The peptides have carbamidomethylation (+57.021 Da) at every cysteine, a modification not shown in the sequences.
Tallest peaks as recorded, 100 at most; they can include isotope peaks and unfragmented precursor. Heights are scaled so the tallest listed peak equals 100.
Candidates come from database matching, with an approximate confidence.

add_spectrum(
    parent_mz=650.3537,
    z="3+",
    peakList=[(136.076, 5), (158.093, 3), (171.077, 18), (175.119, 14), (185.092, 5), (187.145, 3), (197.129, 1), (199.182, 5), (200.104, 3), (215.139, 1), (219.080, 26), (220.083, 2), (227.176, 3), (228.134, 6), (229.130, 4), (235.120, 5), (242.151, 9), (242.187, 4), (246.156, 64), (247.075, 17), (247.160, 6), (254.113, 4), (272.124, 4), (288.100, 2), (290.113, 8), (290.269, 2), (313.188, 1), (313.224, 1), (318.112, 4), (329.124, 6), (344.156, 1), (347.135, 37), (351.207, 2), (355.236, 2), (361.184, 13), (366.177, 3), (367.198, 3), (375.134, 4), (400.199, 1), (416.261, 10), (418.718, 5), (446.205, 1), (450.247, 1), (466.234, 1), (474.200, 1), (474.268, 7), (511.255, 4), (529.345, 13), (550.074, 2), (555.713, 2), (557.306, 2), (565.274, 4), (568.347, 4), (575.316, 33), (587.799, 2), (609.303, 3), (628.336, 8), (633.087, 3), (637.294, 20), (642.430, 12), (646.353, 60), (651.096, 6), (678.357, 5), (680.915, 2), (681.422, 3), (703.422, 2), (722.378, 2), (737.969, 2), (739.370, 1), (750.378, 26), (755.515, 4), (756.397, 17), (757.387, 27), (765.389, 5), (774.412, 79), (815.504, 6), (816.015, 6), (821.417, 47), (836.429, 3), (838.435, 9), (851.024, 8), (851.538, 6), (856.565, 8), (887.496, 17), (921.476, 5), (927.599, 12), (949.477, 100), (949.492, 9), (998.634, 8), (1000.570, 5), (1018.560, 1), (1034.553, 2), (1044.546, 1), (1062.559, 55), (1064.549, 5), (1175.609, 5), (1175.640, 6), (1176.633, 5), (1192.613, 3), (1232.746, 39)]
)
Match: (+42.01)-AASLDHLAQLLQATLDAR, probability 0.99
Modified residues: acetylation on the N-terminus | Theoretical neutral mass: 1948.0378 Da | Mass error: +0.8 ppm | Share of listed intensity explained: 64% | Bond coverage: 14 of 17 | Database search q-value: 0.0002 | Organism: Sordaria macrospora | Neutral mass: 1948.039 Da | Residues whose order the peaks leave open: A1-A2, L4-H6
Annotated peaks:
949.477	b9
774.412	y7
246.156	y2
646.353	y6
1062.559	b10
821.417	b8
575.316	y5
757.387	y7-NH3
750.378	b7
637.294	b6
887.496	y8
756.397	y7-H2O
175.119	y1
361.184	y3
242.151	QL internal
628.336	y6-H2O
474.268	y4
247.160	y2+i
1175.640	b11
185.092	b2
199.182	LL-CO internal
921.476	a9
272.124	b3
229.130	y2-NH3
254.113	b3-H2O
227.176	LL internal
367.198	b4-H2O
609.303	a6
158.093	y1-NH3
366.177	LDH internal
187.145	TL-CO internal
200.104	AQ internal
557.306	y5-H2O
355.236	QLL internal
313.188	LAQ internal
450.247	HLAQ internal
197.129	TL-H2O internal
215.139	TL internal
466.234	b9-H2O^2
344.156	y3-NH3
1044.546	b10-H2O

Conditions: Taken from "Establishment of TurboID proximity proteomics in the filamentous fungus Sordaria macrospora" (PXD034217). This one is from Sordaria macrospora. Conditions of this sample: material: mycelium; medium: Sordaria Westergaard's medium with 50 nM biotin and 40 mg/L arginine; time: 4 days growth; treatment: biotin boost 10 µM, 30 min; extract: biotin affinity purification (Strep-Tactin). Peptides were produced with trypsin as the protease. For these measurements the instrument was Q Exactive HF. The software merged each recognised isotope cluster into one peak at charge 1.